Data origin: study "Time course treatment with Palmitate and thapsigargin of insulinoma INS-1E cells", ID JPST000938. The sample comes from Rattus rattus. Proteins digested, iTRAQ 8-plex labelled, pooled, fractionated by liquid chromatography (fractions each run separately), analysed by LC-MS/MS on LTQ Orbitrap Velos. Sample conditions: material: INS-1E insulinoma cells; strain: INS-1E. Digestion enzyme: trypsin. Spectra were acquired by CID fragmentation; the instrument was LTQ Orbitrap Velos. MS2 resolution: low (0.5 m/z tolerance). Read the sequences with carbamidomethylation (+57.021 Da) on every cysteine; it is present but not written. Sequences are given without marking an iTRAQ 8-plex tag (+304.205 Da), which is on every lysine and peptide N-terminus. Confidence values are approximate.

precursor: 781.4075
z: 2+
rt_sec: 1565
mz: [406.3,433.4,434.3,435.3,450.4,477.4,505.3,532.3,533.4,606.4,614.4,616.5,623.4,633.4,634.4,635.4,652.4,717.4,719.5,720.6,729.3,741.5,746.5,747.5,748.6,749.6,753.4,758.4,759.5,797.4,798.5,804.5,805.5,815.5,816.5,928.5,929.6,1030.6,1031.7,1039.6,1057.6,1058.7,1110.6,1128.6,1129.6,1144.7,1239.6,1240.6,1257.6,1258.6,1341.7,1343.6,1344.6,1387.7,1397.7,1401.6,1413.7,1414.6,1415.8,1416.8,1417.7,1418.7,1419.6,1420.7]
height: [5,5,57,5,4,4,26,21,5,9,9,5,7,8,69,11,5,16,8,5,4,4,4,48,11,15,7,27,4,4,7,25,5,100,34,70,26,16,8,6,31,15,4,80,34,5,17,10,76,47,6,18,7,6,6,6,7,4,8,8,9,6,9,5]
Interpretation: EAELGPENTAAR
How sure: 0.99
Modified residues: only the fixed ones | Elemental formula: C58[13C]7H108N19[15N]O24 | Calculated mass: 1560.8051 Da | Mass error: -2.9 ppm | Bond coverage: 8 of 11 | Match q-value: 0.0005 | Measured neutral mass: 1560.800 Da | Stretches of unproven order: P6-E7, T9-A11
Peaks accounted for: y5 (532.3), y7 (758.4), y8 (815.5), y9 (928.5), y10 (1057.6), y11 (1128.6), b1 (434.3), b2 (505.3), b3 (634.4), b4 (747.5), b5 (804.5), b7 (1030.6), b8 (1144.7), b11 (1387.7), y7-NH3 (741.5), y8-H2O (797.4), y10-H2O (1039.6), y11-H2O (1110.6), b3-H2O (616.5), b4-H2O (729.3), a1 (406.3), a2 (477.4), a3 (606.4), a4 (719.5), b1 M+1 (435.3), y5 M+1 (533.4), b3 M+1 (635.4), b4 M+1 (748.6), y7 M+1 (759.5), b5 M+1 (805.5), y8 M+1 (816.5), y9 M+1 (929.6), b7 M+1 (1031.7), y10 M+1 (1058.7), y11 M+1 (1129.6)